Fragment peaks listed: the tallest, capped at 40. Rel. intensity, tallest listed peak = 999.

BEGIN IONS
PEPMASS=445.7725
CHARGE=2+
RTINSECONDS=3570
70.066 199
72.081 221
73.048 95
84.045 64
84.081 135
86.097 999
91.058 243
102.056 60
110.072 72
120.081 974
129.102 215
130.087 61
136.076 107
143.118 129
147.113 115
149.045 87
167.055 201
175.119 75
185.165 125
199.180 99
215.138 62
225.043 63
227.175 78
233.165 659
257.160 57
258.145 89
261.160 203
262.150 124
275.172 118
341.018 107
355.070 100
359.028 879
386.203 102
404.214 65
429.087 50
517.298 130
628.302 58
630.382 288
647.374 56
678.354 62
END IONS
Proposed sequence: FLLLEQK
Probability: 0.99
Calculated mass: 889.5273 Da
Precursor error: +3.5 ppm
Explained intensity: 59%
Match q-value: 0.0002
Neutral mass: 889.530 Da
Assigned peaks:
84.045 → imm. E-H2O
84.081 → imm. K-NH3
86.097 → imm. L/I
102.056 → imm. E
120.081 → imm. F
129.102 → y(1)-H2O
130.087 → y(1)-NH3
147.113 → y(1)
199.180 → int(LL-CO)
227.175 → int(LL)
233.165 → a(2)
257.160 → y(2)-H2O
258.145 → y(2)-NH3
261.160 → b(2)
275.172 → y(2)
386.203 → y(3)-H2O
404.214 → y(3)
517.298 → y(4)
630.382 → y(5)

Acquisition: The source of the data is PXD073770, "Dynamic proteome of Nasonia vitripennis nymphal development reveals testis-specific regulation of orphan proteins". The sample is from Nasonia vitripennis. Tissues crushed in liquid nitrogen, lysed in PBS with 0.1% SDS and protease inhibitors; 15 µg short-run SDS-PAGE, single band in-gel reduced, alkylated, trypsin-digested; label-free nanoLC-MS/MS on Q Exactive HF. Digestion was done with trypsin. These spectra were measured on Q Exactive HF.